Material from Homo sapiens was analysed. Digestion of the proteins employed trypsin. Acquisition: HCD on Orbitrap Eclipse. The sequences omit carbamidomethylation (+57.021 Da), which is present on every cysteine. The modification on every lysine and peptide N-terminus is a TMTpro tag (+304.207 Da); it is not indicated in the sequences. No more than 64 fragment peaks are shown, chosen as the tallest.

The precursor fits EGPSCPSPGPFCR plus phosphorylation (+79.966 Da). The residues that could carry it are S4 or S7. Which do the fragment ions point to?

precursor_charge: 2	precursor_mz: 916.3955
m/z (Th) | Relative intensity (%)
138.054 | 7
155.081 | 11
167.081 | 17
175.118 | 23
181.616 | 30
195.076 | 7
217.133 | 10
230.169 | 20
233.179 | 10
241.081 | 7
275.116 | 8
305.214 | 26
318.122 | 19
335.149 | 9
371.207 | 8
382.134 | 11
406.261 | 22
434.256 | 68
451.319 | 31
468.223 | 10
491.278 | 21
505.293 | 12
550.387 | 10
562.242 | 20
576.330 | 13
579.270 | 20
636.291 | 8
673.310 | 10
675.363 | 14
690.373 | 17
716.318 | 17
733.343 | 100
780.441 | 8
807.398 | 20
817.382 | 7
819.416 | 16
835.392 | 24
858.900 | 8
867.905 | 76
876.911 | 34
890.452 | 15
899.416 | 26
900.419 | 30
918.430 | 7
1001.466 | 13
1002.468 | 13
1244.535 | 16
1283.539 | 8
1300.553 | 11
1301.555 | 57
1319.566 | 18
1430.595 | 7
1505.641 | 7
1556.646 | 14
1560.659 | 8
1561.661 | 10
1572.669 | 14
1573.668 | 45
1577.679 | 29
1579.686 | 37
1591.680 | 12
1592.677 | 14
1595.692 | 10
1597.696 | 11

The modification lies on S7, hence EGPSCPS(ph)PGPFCR. A fit to b4 at 675.363 and b5 at 835.392 is obtained with S7 and not with S4.

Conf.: 0.99
Labelled peaks: 175.12 = y1; 305.21 = cleaved tag; 318.12 = y2-17; 335.15 = y2; 406.26 = a1; 434.26 = b1; 491.28 = b2; 562.24 = y4-17; 579.27 = y4; 636.29 = y5; 675.36 = b4; 716.32 = y6-17; 733.34 = y6; 807.40 = a5; 817.38 = b5-18; 835.39 = b5; 899.42 = y8-98; 1001.47 = b7-98; 1002.47 = b7-98 13C; 1300.55 = y12-98